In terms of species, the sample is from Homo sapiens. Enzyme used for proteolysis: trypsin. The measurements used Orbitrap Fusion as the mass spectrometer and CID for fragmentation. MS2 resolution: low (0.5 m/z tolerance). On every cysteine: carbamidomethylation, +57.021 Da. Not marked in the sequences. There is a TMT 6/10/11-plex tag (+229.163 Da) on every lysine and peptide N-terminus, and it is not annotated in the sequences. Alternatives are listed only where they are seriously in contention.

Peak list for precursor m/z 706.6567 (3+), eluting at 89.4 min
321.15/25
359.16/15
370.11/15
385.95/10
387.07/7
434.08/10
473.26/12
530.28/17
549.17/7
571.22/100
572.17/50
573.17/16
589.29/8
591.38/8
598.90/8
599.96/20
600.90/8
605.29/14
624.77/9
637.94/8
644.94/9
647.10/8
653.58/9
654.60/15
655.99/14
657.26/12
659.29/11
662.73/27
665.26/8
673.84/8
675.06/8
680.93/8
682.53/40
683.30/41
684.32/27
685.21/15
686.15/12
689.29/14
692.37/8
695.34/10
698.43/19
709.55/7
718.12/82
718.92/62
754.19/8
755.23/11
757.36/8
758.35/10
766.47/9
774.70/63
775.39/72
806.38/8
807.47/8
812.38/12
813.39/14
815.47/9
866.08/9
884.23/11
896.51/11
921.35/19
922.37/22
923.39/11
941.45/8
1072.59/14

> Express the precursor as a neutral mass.
Take the m/z, subtract 1.00728, multiply what remains by 3, and you get 2116.948 Da.

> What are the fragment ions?
359.16 → y3 +PSR
571.22 → y5 +PD
755.23 → y7 +AL
812.38 → y8 +G
657.26 → y12(2+)
549.17 → b3 +FDG
806.38 → b5 +PC
921.35 → b6 +D
682.53 → b10(2+)
718.12 → b11(2+) +A
774.70 → b12(2+) +L
644.94 → b9-H2O(2+)
572.17 → y5 M+1

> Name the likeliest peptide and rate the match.
* FDGPCDPCQGALPDPSR: almost certain

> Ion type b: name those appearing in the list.
b3, b5, b6, b10, b11 and b12.